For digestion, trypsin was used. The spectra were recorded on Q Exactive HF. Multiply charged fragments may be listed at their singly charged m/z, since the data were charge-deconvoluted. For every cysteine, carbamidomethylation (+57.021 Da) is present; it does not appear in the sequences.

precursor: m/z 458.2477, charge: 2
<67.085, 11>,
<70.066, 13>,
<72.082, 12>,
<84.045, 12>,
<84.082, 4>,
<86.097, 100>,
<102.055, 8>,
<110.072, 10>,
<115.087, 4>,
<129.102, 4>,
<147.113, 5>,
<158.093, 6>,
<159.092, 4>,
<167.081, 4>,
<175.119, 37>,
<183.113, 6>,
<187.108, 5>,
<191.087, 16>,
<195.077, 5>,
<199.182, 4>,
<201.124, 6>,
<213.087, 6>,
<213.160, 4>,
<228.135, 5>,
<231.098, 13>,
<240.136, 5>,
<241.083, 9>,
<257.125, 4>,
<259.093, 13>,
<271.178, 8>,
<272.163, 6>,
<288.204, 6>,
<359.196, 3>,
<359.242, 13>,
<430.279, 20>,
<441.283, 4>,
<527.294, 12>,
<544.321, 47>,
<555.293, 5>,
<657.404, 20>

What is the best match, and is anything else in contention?
1) EEINAALR - 0.99

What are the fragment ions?
imm. E-18 = 84.045; imm. L/I = 86.097; a1 = 102.055; y1-17 = 158.093; y1 = 175.119; internal-IN = 228.135; a2 = 231.098; b2-18 = 241.083; internal-NAA = 257.125; b2 = 259.093; y2-17 = 271.178; y2 = 288.204; y3 = 359.242; y4 = 430.279; y5-17 = 527.294; y5 = 544.321; y6 = 657.404

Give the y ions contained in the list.
y1, y2, y3, y4, y5 and y6.